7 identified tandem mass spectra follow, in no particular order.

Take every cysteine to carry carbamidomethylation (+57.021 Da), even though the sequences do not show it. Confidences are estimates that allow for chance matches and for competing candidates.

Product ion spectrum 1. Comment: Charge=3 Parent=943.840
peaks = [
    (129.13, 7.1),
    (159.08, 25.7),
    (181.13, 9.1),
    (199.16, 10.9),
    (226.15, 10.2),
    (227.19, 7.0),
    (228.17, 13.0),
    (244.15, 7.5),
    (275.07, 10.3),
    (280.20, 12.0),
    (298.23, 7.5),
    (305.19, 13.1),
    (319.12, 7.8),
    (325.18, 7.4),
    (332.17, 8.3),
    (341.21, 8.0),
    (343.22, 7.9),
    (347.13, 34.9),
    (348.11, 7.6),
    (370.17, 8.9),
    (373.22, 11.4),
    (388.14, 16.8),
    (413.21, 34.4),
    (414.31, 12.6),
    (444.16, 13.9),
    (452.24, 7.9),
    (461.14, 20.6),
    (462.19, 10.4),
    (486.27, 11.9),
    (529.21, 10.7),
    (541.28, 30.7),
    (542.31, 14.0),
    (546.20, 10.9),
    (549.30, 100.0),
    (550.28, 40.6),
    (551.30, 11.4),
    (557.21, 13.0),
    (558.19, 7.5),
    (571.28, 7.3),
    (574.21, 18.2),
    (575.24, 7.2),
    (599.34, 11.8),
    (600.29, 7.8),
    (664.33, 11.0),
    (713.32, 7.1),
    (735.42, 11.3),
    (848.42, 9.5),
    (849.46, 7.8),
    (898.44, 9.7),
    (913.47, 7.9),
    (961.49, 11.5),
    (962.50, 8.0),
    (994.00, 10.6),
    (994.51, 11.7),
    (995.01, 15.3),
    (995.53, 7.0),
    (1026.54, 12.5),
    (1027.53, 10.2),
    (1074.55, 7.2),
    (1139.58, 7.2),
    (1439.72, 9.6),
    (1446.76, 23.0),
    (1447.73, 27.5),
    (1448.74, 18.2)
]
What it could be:
1. WCNLIGVPTVDKPQFIILADPFSAK (prob. 99%)
Modified residues: only the fixed ones
Theoretical neutral mass: 2828.4935 Da
Protein match: FIST C-domain domain-containing protein (Tery_3390, Q10Z33)
Protein's organism: Trichodesmium erythraeum
Ion assignments:
| m/z | ion |
|---|---|
| 549.30 | y5 |
| 550.28 | y5 isotope |
| 347.13 | b2 |
| 159.08 | W immonium |
| 1446.76 | y13 |
| 461.14 | b3 |
| 574.21 | b4 |
| 444.16 | b3-17 |
| 305.19 | y3 |
| 557.21 | b4-17 |
| 994.51 | y18^2 |
| 961.49 | y9 |
| 735.42 | y7 |
| 664.33 | y6 |
| 546.20 | a4 |
| 275.07 | y5^2 |
| 848.42 | y8 |
| 962.50 | y9 isotope |
| 452.24 | y4 |
| 319.12 | a2 |
| 575.24 | b4 isotope |
| 129.13 | y1-18 |

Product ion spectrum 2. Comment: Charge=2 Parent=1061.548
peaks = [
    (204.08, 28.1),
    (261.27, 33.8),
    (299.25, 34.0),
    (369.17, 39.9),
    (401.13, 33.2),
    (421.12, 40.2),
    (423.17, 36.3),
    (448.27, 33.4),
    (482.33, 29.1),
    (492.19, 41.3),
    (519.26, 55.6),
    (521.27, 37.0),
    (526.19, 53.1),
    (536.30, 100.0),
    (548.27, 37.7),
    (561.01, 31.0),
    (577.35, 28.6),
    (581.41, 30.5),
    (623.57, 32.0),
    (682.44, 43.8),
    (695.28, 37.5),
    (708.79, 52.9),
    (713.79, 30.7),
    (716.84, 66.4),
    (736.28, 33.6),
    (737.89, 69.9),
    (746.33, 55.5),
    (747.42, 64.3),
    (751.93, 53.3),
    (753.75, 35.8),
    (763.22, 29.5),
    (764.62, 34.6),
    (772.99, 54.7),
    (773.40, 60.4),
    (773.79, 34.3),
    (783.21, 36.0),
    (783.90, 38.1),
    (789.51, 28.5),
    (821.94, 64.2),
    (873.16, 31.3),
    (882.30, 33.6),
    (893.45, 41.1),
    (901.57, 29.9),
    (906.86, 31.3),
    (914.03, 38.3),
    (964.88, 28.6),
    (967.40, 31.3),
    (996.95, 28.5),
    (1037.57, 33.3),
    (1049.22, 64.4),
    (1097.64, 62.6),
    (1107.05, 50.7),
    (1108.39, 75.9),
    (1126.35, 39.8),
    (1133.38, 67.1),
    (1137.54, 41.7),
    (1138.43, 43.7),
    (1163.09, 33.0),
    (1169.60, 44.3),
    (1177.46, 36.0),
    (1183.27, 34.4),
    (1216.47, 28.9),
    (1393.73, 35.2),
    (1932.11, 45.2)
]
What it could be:
1. IIEGVTVSQGTYQPIAM(ox)NGK (prob. 90%)
Modified residues: oxidation on M17
Theoretical neutral mass: 2121.0776 Da
Protein match: Beta-ketoacyl-[acyl-carrier-protein] synthase III (fabH, Q114K0)
Protein's organism: Trichodesmium erythraeum
Ion assignments:
| m/z | ion |
|---|---|
| 536.30 | y5 |
| 746.33 | y7 |
| 1138.43 | y10 |
| 1037.57 | y9 |
| 204.08 | y2 |

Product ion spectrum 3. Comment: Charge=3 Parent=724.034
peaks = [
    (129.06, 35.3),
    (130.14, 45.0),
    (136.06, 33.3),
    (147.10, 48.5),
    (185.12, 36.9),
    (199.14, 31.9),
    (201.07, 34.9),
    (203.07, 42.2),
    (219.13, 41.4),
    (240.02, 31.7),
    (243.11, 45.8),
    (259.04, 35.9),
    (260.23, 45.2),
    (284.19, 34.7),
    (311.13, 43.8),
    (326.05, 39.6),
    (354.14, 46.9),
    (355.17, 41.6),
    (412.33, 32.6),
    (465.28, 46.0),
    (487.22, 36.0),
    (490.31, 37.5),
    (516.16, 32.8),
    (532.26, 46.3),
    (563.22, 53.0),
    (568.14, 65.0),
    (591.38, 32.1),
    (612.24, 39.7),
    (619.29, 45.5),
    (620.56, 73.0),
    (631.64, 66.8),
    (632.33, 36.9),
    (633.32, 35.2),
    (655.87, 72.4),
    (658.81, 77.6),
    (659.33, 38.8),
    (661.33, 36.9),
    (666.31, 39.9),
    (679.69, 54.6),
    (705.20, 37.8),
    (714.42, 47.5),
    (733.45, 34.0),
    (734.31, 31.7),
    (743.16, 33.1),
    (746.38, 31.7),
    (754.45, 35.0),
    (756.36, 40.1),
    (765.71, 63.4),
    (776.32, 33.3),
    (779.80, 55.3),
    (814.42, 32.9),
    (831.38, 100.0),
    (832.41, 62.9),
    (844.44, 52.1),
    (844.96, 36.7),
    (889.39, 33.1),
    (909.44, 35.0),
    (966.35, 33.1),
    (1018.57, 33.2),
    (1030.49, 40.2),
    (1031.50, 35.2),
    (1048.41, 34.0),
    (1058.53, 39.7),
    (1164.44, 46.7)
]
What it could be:
1. (pyro)-QEIEEIETGKADKNDNLLK (prob. 90%)
Modified residues: cyclisation to pyroglutamate on the N-terminus
Theoretical neutral mass: 2169.0801 Da
Protein match: Glycine dehydrogenase (decarboxylating) (gcvP, Q10UY1)
Protein's organism: Trichodesmium erythraeum
Ion assignments:
| m/z | ion |
|---|---|
| 658.81 | y12^2 |
| 779.80 | y14^2 |
| 844.44 | y7 or y15^2 |
| 147.10 | y1 |
| 354.14 | b3 |
| 260.23 | y2 |
| 1030.49 | y9 |
| 612.24 | b5 |
| 326.05 | a3 |
| 487.22 | y4 |
| 129.06 | y1-18 |
| 909.44 | y16^2 |
| 516.16 | y9^2 |

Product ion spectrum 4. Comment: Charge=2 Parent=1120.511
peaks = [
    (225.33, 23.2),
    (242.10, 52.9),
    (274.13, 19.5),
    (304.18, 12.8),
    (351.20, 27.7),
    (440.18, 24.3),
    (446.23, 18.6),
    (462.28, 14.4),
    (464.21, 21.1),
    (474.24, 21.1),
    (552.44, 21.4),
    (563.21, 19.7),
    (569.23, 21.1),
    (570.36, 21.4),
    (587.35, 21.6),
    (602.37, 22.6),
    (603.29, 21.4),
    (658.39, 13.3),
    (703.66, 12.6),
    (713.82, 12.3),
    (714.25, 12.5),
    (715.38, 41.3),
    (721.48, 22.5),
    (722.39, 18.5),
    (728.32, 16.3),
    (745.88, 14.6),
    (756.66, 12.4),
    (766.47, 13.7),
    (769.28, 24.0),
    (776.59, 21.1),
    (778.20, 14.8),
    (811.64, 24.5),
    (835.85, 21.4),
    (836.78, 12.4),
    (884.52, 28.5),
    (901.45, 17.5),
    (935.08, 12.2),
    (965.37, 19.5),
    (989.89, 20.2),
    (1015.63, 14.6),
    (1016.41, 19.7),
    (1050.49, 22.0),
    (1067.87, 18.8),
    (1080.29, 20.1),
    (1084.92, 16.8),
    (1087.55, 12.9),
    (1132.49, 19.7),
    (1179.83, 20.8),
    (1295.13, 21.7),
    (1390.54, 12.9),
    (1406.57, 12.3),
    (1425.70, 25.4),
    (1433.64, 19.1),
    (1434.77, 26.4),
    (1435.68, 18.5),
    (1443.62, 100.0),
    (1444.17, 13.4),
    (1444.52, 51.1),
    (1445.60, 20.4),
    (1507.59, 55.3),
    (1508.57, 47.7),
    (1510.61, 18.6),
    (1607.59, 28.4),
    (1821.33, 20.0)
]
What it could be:
1. IQLGSAYPSQDDNEATM(ox)EVR (prob. 90%)
Modified residues: oxidation on M17
Theoretical neutral mass: 2239.0063 Da
Protein match: Cell shape-determining protein MreB (mreB, Q116R2)
Protein's organism: Trichodesmium erythraeum
Ion assignments:
| m/z | ion |
|---|---|
| 1507.59 | y13 |
| 242.10 | b2 |
| 1508.57 | y13 isotope |
| 715.38 | b7-18 |
| 552.44 | b6-18 |
| 570.36 | b6 |
| 835.85 | y14^2 |
| 1080.29 | y9 |
| 965.37 | y8 |
| 274.13 | y2 |

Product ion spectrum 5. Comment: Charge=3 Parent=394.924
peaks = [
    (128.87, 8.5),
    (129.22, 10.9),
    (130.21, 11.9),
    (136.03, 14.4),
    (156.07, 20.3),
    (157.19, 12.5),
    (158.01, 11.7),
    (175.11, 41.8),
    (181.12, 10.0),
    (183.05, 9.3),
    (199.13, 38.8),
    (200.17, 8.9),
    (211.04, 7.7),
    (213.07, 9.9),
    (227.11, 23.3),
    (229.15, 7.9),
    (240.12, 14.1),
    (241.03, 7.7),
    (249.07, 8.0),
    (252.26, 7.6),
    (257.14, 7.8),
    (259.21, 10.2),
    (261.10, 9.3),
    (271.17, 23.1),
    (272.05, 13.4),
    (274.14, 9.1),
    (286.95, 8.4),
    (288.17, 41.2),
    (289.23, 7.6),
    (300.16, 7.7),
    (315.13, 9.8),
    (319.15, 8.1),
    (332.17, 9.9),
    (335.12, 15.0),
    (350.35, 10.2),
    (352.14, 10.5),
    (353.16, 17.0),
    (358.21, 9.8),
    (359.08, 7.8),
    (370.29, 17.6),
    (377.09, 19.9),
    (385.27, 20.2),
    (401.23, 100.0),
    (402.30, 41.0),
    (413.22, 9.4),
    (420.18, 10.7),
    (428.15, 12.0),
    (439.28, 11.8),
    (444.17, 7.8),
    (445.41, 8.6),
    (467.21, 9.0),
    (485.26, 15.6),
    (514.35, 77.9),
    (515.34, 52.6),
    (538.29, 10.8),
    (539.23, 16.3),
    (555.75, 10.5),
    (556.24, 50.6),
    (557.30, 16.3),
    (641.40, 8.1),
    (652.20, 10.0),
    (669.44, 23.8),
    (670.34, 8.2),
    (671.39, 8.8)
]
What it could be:
1. KQLDALILLR (prob. 99%)
Modified residues: none
Theoretical neutral mass: 1181.7496 Da
Protein match: Glucose-1-phosphate thymidyltransferase (Tery_1537, Q115K6)
Protein's organism: Trichodesmium erythraeum
Ion assignments:
| m/z | ion |
|---|---|
| 401.23 | y3 |
| 514.35 | y4 |
| 556.24 | b5 |
| 175.11 | y1 |
| 288.17 | y2 |
| 669.44 | b6 |
| 271.17 | y2-17 |
| 370.29 | b3 |
| 353.16 | b3-17 |
| 557.30 | b5 isotope |
| 485.26 | b4 |
| 335.12 | b6^2 |
| 240.12 | b2-17 |
| 129.22 | b2^2 |
| 538.29 | b5-18 |
| 467.21 | b4-18 |
| 670.34 | b6 isotope |
| 229.15 | a2 |
| 257.14 | b2 |

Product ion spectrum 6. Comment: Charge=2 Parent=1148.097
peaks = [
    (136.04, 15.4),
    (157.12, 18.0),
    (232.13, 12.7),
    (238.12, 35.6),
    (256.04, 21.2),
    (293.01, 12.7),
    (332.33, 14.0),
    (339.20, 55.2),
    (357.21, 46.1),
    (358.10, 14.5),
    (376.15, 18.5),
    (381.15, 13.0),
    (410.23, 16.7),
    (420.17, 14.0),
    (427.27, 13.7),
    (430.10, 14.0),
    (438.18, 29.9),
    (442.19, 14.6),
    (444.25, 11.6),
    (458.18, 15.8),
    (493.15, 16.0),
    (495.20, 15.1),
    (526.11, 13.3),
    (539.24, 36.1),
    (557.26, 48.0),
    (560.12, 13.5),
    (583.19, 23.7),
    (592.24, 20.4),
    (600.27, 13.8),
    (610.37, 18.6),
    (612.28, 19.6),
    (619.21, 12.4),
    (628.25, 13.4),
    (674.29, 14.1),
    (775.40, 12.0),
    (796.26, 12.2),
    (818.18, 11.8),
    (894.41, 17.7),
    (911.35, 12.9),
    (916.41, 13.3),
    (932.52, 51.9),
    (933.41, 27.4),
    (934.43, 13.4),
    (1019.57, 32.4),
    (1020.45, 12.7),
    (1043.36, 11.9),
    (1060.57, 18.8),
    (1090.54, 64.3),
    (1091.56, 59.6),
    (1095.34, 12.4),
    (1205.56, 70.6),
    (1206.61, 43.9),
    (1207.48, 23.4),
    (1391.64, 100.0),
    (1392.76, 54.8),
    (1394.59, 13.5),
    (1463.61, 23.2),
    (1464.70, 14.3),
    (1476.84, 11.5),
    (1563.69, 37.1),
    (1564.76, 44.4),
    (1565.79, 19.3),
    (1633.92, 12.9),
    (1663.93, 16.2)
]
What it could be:
1. YIPSATVTAWDASPFMIIVGR (prob. 90%)
Modified residues: none
Theoretical neutral mass: 2294.1769 Da
Protein match: Methyltransferase type 11 (Tery_4441, Q10WE6)
Protein's organism: Trichodesmium erythraeum
Ion assignments:
| m/z | ion |
|---|---|
| 1391.64 | y12 |
| 1205.56 | y11 |
| 1090.54 | y10 |
| 1392.76 | y12 isotope |
| 932.52 | y8 |
| 557.26 | y5 |
| 1564.76 | y14 isotope |
| 1206.61 | y11 isotope |
| 1563.69 | y14 |
| 539.24 | y5-18 |
| 1019.57 | y9 |
| 933.41 | y8 isotope |
| 157.12 | y1-18 |
| 427.27 | y4-17 |
| 1020.45 | y9 isotope |
| 232.13 | y2 |
| 444.25 | y4 |

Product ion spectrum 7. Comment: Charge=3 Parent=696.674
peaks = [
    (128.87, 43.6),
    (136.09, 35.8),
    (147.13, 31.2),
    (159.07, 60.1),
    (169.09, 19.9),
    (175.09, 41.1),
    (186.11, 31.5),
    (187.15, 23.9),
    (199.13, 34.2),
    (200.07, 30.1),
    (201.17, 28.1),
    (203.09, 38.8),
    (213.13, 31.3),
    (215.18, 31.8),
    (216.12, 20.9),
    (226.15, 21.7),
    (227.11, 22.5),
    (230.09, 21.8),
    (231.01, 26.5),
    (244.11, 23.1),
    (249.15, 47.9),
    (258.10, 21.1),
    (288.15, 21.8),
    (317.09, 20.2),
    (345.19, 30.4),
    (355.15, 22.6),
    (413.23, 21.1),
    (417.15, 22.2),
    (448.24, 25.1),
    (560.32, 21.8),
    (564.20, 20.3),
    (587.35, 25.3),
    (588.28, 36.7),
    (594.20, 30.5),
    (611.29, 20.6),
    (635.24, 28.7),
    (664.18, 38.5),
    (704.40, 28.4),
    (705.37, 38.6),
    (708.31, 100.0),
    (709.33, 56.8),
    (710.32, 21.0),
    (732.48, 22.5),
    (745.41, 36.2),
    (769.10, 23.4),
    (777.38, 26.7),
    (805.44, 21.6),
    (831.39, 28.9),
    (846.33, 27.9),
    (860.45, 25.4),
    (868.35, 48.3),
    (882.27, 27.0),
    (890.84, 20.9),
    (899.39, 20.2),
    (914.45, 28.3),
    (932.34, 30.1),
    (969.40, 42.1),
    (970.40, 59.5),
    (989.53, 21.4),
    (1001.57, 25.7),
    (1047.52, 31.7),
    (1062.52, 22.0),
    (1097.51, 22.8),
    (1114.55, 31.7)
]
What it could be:
1. AKVEIYTWQTCPYCIR (prob. 99%)
Modified residues: only the fixed ones
Theoretical neutral mass: 2086.9969 Da
Protein match: Glutaredoxin (Tery_4078, Q10XD7)
Protein's organism: Trichodesmium erythraeum
Ion assignments:
| m/z | ion |
|---|---|
| 708.31 | y5 |
| 159.07 | W immonium |
| 709.33 | y5 isotope |
| 868.35 | y6 |
| 969.40 | y7 |
| 175.09 | y1 |
| 136.09 | Y immonium |
| 704.40 | b6 |
| 448.24 | y3 |
| 1097.51 | y8 |
| 288.15 | y2 |
| 560.32 | b9^2 |
| 805.44 | b7 |
| 611.29 | y4 |

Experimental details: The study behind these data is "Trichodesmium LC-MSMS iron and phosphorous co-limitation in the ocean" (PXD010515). The sample was obtained from Trichodesmium erythraeum IMS101. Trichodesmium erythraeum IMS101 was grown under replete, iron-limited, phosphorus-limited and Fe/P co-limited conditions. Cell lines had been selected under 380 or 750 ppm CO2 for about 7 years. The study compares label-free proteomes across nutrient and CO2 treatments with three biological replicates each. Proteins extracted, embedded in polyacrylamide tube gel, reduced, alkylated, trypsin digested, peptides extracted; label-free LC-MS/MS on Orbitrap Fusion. Sample conditions: strain: IMS101. Digested with trypsin. The mass spectrometer was Orbitrap Fusion. Fragments were measured at unit resolution, so match them within 0.5 m/z.